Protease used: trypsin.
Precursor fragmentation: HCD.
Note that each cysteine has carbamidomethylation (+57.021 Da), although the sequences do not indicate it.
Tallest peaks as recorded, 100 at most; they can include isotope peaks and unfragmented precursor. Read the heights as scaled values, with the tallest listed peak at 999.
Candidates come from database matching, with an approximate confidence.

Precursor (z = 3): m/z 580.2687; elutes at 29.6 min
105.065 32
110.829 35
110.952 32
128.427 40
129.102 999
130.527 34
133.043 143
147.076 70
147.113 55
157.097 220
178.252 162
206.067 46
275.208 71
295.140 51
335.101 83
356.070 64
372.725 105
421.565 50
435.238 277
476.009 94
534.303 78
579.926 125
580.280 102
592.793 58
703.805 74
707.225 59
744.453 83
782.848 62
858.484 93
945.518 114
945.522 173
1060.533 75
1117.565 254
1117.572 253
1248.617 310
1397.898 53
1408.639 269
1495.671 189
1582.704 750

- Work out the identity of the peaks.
  147.11: y1+; 275.21: y2+; 435.24: y3+; 534.30: y4+; 372.73: y6++; 858.48: y8+; 945.52: y9+; 1117.57: y11+; 1248.62: y12+; 1408.64: y13+; 1495.67: y14+; 1582.70: y15+; 157.10: b2+; 782.85: y15-H2O++; 129.10: a2+; 335.10: int SSC; 133.04: immonium C(cam)

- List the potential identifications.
  #1 GVSSCMGDSGGPLVCKK [99%]

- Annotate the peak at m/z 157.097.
  m/z 157.097 is assigned as b2+, that is, the first 2 residues (GV), charge 1+.